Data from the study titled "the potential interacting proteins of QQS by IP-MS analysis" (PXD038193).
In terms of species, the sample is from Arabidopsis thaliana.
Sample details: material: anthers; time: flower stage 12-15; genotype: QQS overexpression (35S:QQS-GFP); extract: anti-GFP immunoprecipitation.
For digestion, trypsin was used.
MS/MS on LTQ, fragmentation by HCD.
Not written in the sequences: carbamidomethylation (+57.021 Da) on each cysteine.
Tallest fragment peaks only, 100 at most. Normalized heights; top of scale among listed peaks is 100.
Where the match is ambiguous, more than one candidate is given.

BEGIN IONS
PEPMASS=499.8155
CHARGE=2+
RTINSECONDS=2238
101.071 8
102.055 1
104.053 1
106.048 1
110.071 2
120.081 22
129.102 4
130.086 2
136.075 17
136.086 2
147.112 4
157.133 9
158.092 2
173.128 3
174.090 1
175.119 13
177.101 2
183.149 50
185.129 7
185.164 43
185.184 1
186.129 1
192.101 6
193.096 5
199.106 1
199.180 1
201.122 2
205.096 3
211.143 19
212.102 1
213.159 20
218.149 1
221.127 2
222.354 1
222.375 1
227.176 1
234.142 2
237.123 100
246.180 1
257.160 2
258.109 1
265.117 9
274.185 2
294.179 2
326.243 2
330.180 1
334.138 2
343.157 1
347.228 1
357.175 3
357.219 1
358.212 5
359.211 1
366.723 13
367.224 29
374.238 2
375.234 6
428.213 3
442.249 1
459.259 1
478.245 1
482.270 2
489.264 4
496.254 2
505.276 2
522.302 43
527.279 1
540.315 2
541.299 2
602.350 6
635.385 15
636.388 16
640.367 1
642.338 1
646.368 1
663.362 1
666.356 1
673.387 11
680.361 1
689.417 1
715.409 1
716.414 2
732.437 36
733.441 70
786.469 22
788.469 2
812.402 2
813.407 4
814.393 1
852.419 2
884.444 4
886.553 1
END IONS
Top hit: LVLALDQVK
Reliability: 95%
Modified residues: none; Elemental formula: C46H83N11O13; Explained intensity: 18%; Backbone bonds with an ion: 7 of 8; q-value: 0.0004; Neutral mass: 997.616 Da; Termini: one end was not made by the enzyme; Stretches of unproven order: L1-V2
What each peak is: 147.112 = y1, 246.180 = y2, 374.238 = y3, 489.264 = y4, 602.350 = y5, 673.387 = y6, 786.469 = y7, 213.159 = b2, 326.243 = b3, 129.102 = y1-H2O, 130.086 = y1-NH3, 185.164 = a2, 101.071 = imm(Q)